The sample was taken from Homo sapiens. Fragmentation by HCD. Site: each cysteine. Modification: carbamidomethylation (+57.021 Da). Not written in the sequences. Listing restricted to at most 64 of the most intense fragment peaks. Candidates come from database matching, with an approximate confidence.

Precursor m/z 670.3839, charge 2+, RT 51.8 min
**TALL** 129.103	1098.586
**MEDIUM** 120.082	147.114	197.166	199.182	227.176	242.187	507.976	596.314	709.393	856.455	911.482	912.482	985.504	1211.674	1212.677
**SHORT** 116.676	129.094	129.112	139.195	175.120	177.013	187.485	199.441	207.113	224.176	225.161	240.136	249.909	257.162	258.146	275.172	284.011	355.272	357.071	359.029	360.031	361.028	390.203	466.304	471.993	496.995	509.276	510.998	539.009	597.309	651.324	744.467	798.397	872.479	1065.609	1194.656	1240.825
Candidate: KLIEFLSSFQK
Posterior probability: 99%
Mods: none
Molecular formula: C64H102N14O17
Precursor error: -1.1 ppm
Explained intensity: 70%
Backbone bonds with an ion: 9 of 10
From protein: Calcium-binding protein 39-like (CAB39L, Q9H9S4)
Protein positions: 300-310
Species: Homo sapiens
Neutral mass: 1338.753 Da
Stretches of unproven order: S8-F9
Peak annotations: immonium F = 120.08; y1-H2O = 129.10; y1 = 147.11; int. LI-CO = 199.18; b2-H2O = 224.18; b2-NH3 = 225.16; int. LI = 227.18; b2 = 242.19; y2-H2O = 257.16; y2-NH3 = 258.15; y2 = 275.17; b3 = 355.27; int. IEF = 390.20; b4-H2O = 466.30; y4 = 509.28; y5 = 596.31; y6 = 709.39; b6 = 744.47; y7 = 856.46; y8 = 985.50; b9 = 1065.61; y9 = 1098.59; y10-NH3 = 1194.66; y10 = 1211.67; y10 M+1 = 1212.68